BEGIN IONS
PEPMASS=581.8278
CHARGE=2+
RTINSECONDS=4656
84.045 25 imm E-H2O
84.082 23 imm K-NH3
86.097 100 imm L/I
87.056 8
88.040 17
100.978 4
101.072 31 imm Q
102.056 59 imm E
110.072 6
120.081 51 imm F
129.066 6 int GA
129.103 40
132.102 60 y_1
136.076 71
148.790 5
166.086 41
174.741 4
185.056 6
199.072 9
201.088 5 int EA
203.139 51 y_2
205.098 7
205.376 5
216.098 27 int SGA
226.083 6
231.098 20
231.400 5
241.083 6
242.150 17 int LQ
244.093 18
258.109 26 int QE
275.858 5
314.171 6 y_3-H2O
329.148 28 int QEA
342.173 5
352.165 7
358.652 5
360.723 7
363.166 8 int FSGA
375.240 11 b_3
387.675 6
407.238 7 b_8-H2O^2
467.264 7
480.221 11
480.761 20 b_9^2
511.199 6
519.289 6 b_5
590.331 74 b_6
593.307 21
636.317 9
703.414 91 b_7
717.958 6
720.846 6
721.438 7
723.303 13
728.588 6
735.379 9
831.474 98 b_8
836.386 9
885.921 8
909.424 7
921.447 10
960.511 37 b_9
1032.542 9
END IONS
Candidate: KVFSGALQEAL, 99%
Error: +1.4 ppm
Cleavages seen: 7 of 10
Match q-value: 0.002
Protein match: Protein BTG2 (BTG2, P78543)

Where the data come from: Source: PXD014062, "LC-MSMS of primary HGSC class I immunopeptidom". Species: Homo sapiens. Experimental condition: material: ovarian tumor tissue; clinical group: high-grade serous ovarian carcinoma; extract: MHC class I immunoprecipitated peptides (W6/32). Protease: none. The experiment used Q Exactive HF as its mass spectrometer.